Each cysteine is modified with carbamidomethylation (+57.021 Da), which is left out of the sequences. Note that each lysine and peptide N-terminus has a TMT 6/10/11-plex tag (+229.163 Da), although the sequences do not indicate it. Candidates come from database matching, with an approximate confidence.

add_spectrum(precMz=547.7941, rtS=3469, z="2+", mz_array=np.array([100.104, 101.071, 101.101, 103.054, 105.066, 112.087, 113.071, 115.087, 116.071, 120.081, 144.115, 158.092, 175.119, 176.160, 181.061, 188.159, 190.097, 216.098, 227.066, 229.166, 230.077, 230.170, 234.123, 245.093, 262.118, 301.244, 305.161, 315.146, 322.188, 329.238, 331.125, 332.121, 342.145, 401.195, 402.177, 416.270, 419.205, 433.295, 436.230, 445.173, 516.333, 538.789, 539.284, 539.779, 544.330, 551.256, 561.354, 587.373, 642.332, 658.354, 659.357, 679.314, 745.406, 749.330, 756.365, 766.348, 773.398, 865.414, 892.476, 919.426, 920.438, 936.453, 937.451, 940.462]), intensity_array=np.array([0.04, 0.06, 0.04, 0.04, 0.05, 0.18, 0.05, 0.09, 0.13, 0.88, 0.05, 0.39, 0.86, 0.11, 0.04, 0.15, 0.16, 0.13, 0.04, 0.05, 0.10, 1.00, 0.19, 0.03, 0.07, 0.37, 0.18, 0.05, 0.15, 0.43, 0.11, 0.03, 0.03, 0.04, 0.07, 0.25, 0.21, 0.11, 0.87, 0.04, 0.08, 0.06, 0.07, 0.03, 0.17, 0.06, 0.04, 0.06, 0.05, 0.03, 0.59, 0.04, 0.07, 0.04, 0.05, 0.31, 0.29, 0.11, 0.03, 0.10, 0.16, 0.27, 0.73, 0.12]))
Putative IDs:
1. VSQDNFR (prob. 99%)
Modified residues: only the fixed ones
Chemical formula: C44[13C]4H76N13[15N]O15
Mass error: +1.6 ppm
Intensity explained: 72%
Cleavages seen: 6 of 6
Protein match: Inter-alpha-trypsin inhibitor heavy chain 4 (ITIH4, A0A8C0M760)
Position in protein: 546-552
Protein's organism: Canis lupus
Measured neutral mass: 1093.574 Da
Order taken from the database: none
Peak identities:
175.119,y1
322.188,y2
436.230,y3
551.256,y4
679.314,y5
766.348,y6
329.238,b1
416.270,b2
544.330,b3
659.357,b4
773.398,b5
158.092,y1-NH3
305.161,y2-NH3
419.205,y3-NH3
642.332,b4-NH3
756.365,b5-NH3
301.244,a1
516.333,a3
745.406,a5
538.789,prec-H2O++
539.284,prec-NH3++
216.098,int SQ
230.077,int DN
234.123,int NF-CO
262.118,int NF
331.125,int SQD
101.071,imm. Q
112.087,imm. R-NH3
120.081,imm. F
230.170,cleaved tag

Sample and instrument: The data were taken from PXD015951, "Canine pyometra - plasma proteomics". Origin (species): Canis lupus familiaris. Conditions of this sample: material: blood plasma. Cleaved with trypsin. Mass spectrometer used: Q Exactive Plus.